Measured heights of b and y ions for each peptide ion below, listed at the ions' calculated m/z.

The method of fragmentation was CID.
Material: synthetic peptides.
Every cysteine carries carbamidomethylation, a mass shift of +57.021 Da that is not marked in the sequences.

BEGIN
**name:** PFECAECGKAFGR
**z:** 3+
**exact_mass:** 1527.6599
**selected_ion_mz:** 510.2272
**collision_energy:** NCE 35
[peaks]
175.119 (Intensität 2.1) = y1
190.108 (Intensität 0.2) = y3^2+
225.627 (Intensität 0.4) = y4^2+
232.140 (Intensität 2.2) = y2
245.128 (Intensität 11.3) = b2
318.185 (Intensität 1.6) = y6^2+
374.171 (Intensität 5.5) = b3
379.209 (Intensität 5.8) = y3
398.200 (Intensität 16.0) = y7^2+
450.246 (Intensität 12.9) = y4
462.721 (Intensität 3.4) = y8^2+
498.240 (Intensität 18.7) = y9^2+
534.202 (Intensität 2.4) = b4
540.218 (Intensität 0.7) = b9^2+
575.736 (Intensität 2.9) = b10^2+
578.255 (Intensität 34.8) = y10^2+
578.341 (Intensität 34.8) = y5
605.239 (Intensität 2.3) = b5
635.362 (Intensität 11.8) = y6
642.777 (Intensität 100.0) = y11^2+
649.271 (Intensität 0.8) = b11^2+
677.781 (Intensität 1.9) = b12^2+
716.311 (Intensität 89.6) = y12^2+
734.281 (Intensität 4.1) = b6
795.393 (Intensität 3.5) = y7
894.312 (Intensität 1.1) = b7
924.436 (Intensität 1.8) = y8
951.333 (Intensität 1.0) = b8
995.473 (Intensität 1.6) = y9
1079.428 (Intensität 0.2) = b9
1155.503 (Intensität 0.5) = y10
1354.555 (Intensität 0.1) = b12
END

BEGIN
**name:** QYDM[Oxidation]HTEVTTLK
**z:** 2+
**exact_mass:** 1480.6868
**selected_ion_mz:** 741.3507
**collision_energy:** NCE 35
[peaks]
260.197 (Intensität 8.2) = y2
292.129 (Intensität 16.7) = b2
361.245 (Intensität 11.9) = y3
396.229 (Intensität 15.3) = y7^2+
407.156 (Intensität 9.1) = b3
461.174 (Intensität 15.3) = b7^2+
462.292 (Intensität 44.5) = y4
510.708 (Intensität 11.2) = b8^2+
538.276 (Intensität 54.1) = y9^2+
554.192 (Intensität 4.7) = b4
561.232 (Intensität 33.5) = b9^2+
561.361 (Intensität 33.5) = y5
611.756 (Intensität 13.6) = b10^2+
668.298 (Intensität 17.2) = b11^2+
677.321 (Intensität 100.0) = y11^2+
690.403 (Intensität 43.6) = y6
691.250 (Intensität 61.6) = b5
791.451 (Intensität 41.0) = y7
792.298 (Intensität 19.5) = b6
921.341 (Intensität 15.2) = b7
928.510 (Intensität 21.3) = y8
1020.409 (Intensität 18.8) = b8
1075.545 (Intensität 15.9) = y9
1121.457 (Intensität 2.0) = b9
1190.572 (Intensität 23.1) = y10
1222.505 (Intensität 2.6) = b10
1335.589 (Intensität 15.1) = b11
END

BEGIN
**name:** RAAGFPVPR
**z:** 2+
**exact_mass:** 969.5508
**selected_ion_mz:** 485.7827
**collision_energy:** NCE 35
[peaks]
175.119 (Intensität 37.4) = y1
228.146 (Intensität 4.0) = b2
234.650 (Intensität 0.4) = y4^2+
252.140 (Intensität 3.6) = b5^2+
272.172 (Intensität 21.9) = y2
299.183 (Intensität 2.0) = b3
300.666 (Intensität 8.5) = b6^2+
308.184 (Intensität 0.7) = y5^2+
350.200 (Intensität 2.4) = b7^2+
356.204 (Intensität 5.2) = b4
371.240 (Intensität 18.6) = y3
372.214 (Intensität 1.8) = y7^2+
468.293 (Intensität 82.2) = y4
503.272 (Intensität 29.5) = b5
600.325 (Intensität 6.8) = b6
615.361 (Intensität 4.4) = y5
672.383 (Intensität 26.8) = y6
699.394 (Intensität 100.0) = b7
743.420 (Intensität 31.7) = y7
796.446 (Intensität 19.8) = b8
814.457 (Intensität 50.6) = y8
END

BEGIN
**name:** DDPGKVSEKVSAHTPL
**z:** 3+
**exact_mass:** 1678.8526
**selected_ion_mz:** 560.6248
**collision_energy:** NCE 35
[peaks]
229.155 (Intensität 50.7) = y2
231.061 (Intensität 9.5) = b2
234.134 (Intensität 0.5) = y4^2+
257.119 (Intensität 0.4) = b5^2+
313.169 (Intensität 2.8) = y6^2+
328.114 (Intensität 1.4) = b3
330.202 (Intensität 8.6) = y3
350.169 (Intensität 1.3) = b7^2+
385.135 (Intensität 1.7) = b4
426.751 (Intensität 4.8) = y8^2+
467.261 (Intensität 3.6) = y4
491.272 (Intensität 2.7) = y9^2+
513.230 (Intensität 1.4) = b5
528.272 (Intensität 28.5) = b10^2+
534.788 (Intensität 11.0) = y10^2+
538.298 (Intensität 15.6) = y5
584.322 (Intensität 4.3) = y11^2+
607.307 (Intensität 19.9) = b12^2+
612.299 (Intensität 49.9) = b6
625.330 (Intensität 11.9) = y6
648.370 (Intensität 3.7) = y12^2+
675.836 (Intensität 27.7) = b13^2+
676.880 (Intensität 13.1) = y13^2+
699.331 (Intensität 4.2) = b7
724.399 (Intensität 10.5) = y7
725.407 (Intensität 55.8) = y14^2+
726.360 (Intensität 100.0) = b14^2+
782.920 (Intensität 2.6) = y15^2+
828.373 (Intensität 5.0) = b8
852.494 (Intensität 0.8) = y8
956.468 (Intensität 5.3) = b9
981.536 (Intensität 0.4) = y9
1055.537 (Intensität 0.2) = b10
1068.568 (Intensität 0.4) = y10
1142.569 (Intensität 0.1) = b11
1167.637 (Intensität 0.2) = y11
1213.606 (Intensität 0.2) = b12
END